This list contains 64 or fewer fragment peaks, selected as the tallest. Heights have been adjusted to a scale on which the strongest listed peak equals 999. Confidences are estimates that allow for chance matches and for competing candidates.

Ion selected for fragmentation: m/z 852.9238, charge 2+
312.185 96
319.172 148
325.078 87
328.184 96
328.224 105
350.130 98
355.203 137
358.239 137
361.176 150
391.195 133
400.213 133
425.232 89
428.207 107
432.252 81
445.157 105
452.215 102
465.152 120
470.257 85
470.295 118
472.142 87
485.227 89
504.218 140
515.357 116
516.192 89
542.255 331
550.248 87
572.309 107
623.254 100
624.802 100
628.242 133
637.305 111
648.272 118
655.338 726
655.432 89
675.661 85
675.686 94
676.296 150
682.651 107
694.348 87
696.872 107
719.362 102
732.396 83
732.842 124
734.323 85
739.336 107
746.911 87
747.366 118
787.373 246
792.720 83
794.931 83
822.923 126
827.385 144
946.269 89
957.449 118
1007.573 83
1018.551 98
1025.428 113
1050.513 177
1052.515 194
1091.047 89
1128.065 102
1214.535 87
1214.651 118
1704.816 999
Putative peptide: (+57.02)-IAGENLPC(+57.02)VFDVSAR
Posterior probability: 0.35
Precursor neutral mass: 1703.833 Da
Peaks accounted for: 432.252 [y4], 694.348 [y6], 1050.513 [y9], 428.207 [b4], 542.255 [b5], 655.338 [b6]

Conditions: The enzyme used for digestion was trypsin.